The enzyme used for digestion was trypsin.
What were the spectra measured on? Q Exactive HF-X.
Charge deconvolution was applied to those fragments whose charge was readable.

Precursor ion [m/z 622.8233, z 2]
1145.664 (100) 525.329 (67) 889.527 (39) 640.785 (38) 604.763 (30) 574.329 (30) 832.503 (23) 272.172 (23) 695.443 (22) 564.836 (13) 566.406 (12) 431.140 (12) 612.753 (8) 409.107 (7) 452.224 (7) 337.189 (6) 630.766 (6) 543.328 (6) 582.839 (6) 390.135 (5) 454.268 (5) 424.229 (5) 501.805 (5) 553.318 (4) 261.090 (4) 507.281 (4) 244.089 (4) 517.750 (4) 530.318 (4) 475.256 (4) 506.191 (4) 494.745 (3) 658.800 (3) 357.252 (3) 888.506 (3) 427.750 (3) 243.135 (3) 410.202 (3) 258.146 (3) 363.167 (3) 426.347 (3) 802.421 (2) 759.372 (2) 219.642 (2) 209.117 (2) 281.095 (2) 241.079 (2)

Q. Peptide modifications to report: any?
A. Yes (phosphorylation on S8, a SILAC label on K10 and a heavy SILAC label on R11).

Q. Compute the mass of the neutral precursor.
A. Neutral mass: 1243.632 Da; formula: (m/z − 1.00728) × 2.

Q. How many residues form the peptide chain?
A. Peptide length = 11 residues.

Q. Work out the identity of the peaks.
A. 426.35 y3 | 258.15 b3 | 452.22 b5 | 566.41 y5-H3PO4 | 695.44 y6-H3PO4 | 832.50 y7-H3PO4 | 889.53 y8-H3PO4 | 501.81 y9-H3PO4++ | 530.32 y10-H3PO4++ | 424.23 a5

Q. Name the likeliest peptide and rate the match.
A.
- SGIGHEAS[Phospho]LK[Label:2H(4)]R[Label:13C(6)], probability 99%

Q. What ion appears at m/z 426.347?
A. You are looking at y3 at m/z 426.347, which corresponds to the last 3 residues (LKR), charge 1+.

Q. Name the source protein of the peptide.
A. G patch domain-containing protein 11 (GPATCH11, Q8N954), residues 134 to 144.

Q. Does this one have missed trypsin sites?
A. No.

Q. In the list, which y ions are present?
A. y3.